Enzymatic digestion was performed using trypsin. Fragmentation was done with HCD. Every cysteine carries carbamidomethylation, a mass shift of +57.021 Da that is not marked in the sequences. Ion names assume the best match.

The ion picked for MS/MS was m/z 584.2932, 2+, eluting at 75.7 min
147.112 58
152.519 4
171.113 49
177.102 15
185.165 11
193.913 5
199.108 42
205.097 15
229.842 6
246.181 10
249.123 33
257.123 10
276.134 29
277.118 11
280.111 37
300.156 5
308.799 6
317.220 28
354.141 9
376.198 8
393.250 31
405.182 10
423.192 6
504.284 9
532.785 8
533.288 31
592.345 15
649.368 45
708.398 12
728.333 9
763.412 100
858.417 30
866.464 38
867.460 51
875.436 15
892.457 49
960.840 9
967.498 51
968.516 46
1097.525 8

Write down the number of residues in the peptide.
It contains 11 residues.

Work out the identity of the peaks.
147.112 y1 +K | 246.181 y2 +V | 393.250 y3 +F | 592.345 y5 +AQ | 649.368 y6 +G | 763.412 y7 +N | 892.457 y8 +E | 276.134 b3 +AGF | 405.182 b4 +E | 504.284 y4-NH3 | 875.436 y8-NH3 | 257.123 internal GAQ

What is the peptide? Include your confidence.
AGFENGAQFVK
Probability: 0.99

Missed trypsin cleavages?
Count: 0.

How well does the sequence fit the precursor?
Theoretical m/z = 584.2933, thus error = -0.2 ppm.

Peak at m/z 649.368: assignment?
Ion: y6. m/z: 649.368. Corresponds to the last 6 residues (GAQFVK), charge 1+.

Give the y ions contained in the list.
y1, y2, y3, y5, y6, y7 and y8.